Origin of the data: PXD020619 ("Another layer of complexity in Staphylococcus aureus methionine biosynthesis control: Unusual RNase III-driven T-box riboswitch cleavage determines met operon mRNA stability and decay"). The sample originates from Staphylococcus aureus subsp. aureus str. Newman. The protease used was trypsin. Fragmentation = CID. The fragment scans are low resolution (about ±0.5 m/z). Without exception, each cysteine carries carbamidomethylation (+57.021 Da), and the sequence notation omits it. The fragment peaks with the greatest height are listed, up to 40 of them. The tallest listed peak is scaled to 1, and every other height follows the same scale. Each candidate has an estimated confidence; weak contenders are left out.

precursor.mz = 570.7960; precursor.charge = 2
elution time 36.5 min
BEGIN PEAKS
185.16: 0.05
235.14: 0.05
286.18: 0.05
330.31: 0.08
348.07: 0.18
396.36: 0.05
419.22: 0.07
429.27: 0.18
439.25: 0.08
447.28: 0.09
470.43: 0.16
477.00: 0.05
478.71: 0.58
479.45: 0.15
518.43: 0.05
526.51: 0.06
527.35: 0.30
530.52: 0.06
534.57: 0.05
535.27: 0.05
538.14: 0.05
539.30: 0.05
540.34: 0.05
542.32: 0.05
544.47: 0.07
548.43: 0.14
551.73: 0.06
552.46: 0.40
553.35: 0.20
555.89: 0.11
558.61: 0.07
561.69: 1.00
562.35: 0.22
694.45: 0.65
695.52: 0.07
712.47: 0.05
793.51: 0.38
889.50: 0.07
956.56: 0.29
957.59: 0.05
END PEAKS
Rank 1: SPYVQHMLR[Label:13C(6)15N(4)]
ID confidence: very high
Theoretical neutral mass: 1139.5785 Da; Intensity explained: 61%; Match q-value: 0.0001; Protein: Putative NAD(P)H nitroreductase SAV2523 (SAV2523, Q99RB2); Protein positions: 95-103; Measured neutral mass: 1139.577 Da
Annotated peaks:
m/z 561.69: precursor-H2O++
m/z 694.45: y5
m/z 478.71: y7++ or b8++
m/z 793.51: y6
m/z 527.35: y8++
m/z 956.56: y7 or b8
m/z 348.07: b3 or y5++
m/z 429.27: y3
m/z 447.28: b4
m/z 330.31: b3-H2O
m/z 695.52: y5 isotope
m/z 419.22: a4
m/z 712.47: b6